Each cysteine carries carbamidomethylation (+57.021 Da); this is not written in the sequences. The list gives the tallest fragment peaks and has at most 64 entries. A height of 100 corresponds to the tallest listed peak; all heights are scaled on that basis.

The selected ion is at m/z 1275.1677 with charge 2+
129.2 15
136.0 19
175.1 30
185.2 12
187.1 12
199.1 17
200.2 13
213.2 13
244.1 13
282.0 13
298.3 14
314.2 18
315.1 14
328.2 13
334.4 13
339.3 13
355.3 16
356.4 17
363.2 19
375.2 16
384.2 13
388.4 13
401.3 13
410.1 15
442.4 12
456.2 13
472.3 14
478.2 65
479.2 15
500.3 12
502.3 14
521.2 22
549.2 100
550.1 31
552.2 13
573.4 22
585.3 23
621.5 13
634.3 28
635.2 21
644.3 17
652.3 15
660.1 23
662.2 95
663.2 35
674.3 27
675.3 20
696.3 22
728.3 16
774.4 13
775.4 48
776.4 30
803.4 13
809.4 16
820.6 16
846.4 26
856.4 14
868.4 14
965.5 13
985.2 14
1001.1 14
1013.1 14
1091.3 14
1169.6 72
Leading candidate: VIAAM[+15.9949]AAEM[+15.9949]FSLIPSEVGDALLIR
Probability: 90%
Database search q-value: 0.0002; Neutral mass: 2548.321 Da
Matched peaks: y11 = 1169.6 | y1 = 175.1 | y5 = 585.3 | b6 = 573.4 | b7 = 644.3 | b4 = 355.3 | b5 = 502.3 | y8 = 856.4 | b2 = 213.2 | y3 = 401.3 | a2 = 185.2

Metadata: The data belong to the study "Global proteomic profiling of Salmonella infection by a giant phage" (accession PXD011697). The sample: organism: Salmonella enterica serovar Typhimurium; material: cells; medium: M9CA medium with glucose. Enzyme: trypsin. Data acquired on Orbitrap Fusion Lumos. Fragments were measured at unit resolution, so match them within 0.5 m/z.